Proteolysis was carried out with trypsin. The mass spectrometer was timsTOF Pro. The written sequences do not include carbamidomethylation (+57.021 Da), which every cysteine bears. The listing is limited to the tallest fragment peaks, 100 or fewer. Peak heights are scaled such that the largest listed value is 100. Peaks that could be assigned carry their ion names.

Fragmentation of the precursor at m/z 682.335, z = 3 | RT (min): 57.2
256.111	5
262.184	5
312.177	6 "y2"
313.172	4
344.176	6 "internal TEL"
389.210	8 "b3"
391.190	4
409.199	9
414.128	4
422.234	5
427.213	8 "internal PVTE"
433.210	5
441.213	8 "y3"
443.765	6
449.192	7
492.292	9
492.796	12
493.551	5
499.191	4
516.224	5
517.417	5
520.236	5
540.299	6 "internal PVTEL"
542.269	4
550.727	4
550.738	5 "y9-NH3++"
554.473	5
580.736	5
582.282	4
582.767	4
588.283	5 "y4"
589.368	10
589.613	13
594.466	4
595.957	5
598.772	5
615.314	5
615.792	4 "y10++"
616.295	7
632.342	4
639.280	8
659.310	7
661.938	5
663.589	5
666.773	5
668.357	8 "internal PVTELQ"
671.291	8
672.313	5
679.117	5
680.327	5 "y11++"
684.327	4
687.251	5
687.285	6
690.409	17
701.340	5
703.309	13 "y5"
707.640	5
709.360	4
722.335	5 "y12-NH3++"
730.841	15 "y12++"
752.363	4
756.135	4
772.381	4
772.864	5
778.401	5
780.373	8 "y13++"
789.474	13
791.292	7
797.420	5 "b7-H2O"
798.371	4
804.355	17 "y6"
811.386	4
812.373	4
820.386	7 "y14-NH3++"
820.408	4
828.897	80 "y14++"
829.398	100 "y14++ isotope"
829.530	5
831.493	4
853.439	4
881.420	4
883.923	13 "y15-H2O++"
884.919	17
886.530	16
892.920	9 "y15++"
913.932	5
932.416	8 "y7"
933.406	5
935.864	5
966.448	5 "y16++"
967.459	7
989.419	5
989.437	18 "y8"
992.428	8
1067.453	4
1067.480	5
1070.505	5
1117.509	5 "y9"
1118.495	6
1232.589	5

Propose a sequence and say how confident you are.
{"LFQPVTELQGQTDFEHR": "99%"}